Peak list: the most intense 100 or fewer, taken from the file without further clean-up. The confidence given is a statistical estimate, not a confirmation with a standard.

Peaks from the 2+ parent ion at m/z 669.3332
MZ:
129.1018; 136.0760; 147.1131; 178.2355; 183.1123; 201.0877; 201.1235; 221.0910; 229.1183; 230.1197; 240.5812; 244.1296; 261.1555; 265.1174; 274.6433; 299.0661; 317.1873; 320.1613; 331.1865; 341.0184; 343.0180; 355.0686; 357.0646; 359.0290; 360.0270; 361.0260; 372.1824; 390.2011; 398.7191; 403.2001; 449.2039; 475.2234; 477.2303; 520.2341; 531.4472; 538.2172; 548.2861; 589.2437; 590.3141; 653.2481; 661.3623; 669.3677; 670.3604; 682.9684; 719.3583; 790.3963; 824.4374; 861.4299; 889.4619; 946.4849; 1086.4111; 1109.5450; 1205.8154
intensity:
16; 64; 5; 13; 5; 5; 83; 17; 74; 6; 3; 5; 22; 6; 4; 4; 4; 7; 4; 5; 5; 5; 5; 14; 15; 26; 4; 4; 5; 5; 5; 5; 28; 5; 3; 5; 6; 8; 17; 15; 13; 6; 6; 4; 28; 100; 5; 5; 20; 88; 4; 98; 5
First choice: VEYGVAELSENK
Match confidence: 99%
Alternatives: -
Formula: C58H92N14O22 | Error: +0.6 ppm | Bond coverage: 10 of 11 | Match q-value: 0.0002 | Precursor neutral mass: 1336.652 Da
Ions assigned:
147.1131 → y1
261.1555 → y2
390.2011 → y3
477.2303 → y4
590.3141 → y5
719.3583 → y6
790.3963 → y7
889.4619 → y8
946.4849 → y9
1109.5450 → y10
229.1183 → b2
449.2039 → b4
861.4299 → b8
129.1018 → y1-H2O
244.1296 → y2-NH3
201.1235 → a2
201.0877 → internal AE
221.0910 → internal YG
320.1613 → internal YGV
136.0760 → imm. Y
230.1197 → b2 13C

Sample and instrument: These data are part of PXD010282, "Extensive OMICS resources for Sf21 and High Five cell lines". Species in the dataset: Spodoptera frugiperda and Trichoplusia ni. Protease for the digest: trypsin. Fragments with a clear isotope pattern were recalculated as singly charged ions.